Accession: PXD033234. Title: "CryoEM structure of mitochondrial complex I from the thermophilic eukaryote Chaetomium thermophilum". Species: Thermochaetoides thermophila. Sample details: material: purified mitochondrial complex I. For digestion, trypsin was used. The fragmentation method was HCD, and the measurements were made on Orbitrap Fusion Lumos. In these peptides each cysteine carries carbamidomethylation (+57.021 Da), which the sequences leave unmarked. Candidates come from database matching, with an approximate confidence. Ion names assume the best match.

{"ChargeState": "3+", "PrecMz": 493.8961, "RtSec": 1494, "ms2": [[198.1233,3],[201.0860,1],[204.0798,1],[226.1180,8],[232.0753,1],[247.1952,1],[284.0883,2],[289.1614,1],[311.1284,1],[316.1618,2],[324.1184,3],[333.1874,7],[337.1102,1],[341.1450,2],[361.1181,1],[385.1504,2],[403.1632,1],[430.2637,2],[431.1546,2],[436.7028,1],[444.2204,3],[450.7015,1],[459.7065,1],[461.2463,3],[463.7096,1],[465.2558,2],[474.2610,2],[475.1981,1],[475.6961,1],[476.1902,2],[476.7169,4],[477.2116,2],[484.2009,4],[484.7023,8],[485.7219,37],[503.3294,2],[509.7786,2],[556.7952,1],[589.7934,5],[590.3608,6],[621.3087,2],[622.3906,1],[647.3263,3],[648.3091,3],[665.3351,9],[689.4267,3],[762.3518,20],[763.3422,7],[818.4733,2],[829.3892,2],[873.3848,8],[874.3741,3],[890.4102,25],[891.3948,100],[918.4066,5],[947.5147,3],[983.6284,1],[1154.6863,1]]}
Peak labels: b3-H2O = 284.09 | y8-H2O²⁺ = 465.26 | y8²⁺ = 474.26 | y4 = 503.33 | y9²⁺ = 509.78 | y10²⁺ = 589.79 | y5 = 590.36 | y6 = 689.43 | y7 = 818.47 | y8 = 947.51
What it could be:
1) DGECAEEVSSIKR - 0.90
Modifications: only the fixed ones
Precursor error: -0.4 ppm
Matched intensity: 9%
Cleavages seen: 7 of 12
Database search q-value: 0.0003
From protein: Uncharacterized protein (CTHT_0038100, G0S8A2)
Residues: 353-365
Organism: Chaetomium thermophilum
Measured neutral mass: 1478.666 Da